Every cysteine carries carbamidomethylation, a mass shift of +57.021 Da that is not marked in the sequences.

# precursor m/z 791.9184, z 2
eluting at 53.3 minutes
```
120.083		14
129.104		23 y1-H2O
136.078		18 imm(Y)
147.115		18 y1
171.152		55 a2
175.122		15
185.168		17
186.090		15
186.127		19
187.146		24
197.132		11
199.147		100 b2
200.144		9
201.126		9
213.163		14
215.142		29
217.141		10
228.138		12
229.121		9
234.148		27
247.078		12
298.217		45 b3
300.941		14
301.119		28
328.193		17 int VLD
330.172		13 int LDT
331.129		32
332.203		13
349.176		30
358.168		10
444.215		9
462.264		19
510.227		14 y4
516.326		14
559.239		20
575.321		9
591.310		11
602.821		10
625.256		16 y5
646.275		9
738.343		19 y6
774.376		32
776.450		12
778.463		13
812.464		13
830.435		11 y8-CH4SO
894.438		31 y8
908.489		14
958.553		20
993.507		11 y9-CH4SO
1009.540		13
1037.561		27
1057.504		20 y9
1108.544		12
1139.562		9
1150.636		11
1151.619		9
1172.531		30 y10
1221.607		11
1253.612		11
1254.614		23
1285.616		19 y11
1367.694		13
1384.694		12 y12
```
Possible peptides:
1) VVVLDYGVLDTM(ox)DK 99%
Modified residues: oxidation on M12
Molecular formula: C70H115N15O24S
Explained intensity: 40%
Bond coverage: 9 of 13
Neutral mass: 1581.822 Da

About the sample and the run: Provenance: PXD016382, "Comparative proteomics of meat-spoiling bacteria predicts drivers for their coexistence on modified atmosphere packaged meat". Sample conditions: material: bacterial cells; medium: meat simulation medium; time: exponential growth phase. The enzyme used for digestion was trypsin. Instrument = Q Exactive HF-X; fragmentation = HCD.